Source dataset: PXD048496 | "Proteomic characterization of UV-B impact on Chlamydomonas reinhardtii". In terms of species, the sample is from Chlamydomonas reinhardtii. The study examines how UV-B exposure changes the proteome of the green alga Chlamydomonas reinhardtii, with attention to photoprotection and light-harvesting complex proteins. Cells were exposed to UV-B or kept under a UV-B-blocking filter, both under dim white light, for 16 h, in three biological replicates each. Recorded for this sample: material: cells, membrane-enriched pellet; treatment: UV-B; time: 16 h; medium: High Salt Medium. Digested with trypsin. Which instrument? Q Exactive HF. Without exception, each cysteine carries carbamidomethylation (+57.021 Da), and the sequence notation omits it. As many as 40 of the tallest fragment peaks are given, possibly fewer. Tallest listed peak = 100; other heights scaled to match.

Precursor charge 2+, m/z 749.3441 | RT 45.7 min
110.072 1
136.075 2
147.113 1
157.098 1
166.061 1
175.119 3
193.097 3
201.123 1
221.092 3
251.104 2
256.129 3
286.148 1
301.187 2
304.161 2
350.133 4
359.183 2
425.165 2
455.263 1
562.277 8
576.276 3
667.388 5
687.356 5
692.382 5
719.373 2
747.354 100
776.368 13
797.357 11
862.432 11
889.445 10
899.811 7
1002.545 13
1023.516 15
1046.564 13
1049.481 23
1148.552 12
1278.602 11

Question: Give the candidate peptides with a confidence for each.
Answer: GYEVCIVDNLCR - confident

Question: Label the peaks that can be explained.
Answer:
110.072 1 none
136.075 2 imm. Y
147.113 1 none
157.098 1 none
166.061 1 none
175.119 3 y1
193.097 3 a2
201.123 1 none
221.092 3 b2
251.104 2 none
256.129 3 none
286.148 1 none
301.187 2 none
304.161 2 none
350.133 4 b3
359.183 2 none
425.165 2 none
455.263 1 none
562.277 8 y4
576.276 3 none
667.388 5 none
687.356 5 none
692.382 5 none
719.373 2 none
747.354 100 none
776.368 13 y6
797.357 11 none
862.432 11 none
889.445 10 y7
899.811 7 none
1002.545 13 none
1023.516 15 none
1046.564 13 none
1049.481 23 y8
1148.552 12 y9
1278.602 11 none

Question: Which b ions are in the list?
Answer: b2 and b3.

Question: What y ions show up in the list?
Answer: y1, y4, y6, y7, y8 and y9.

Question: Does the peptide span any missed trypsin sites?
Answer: The peptide contains none.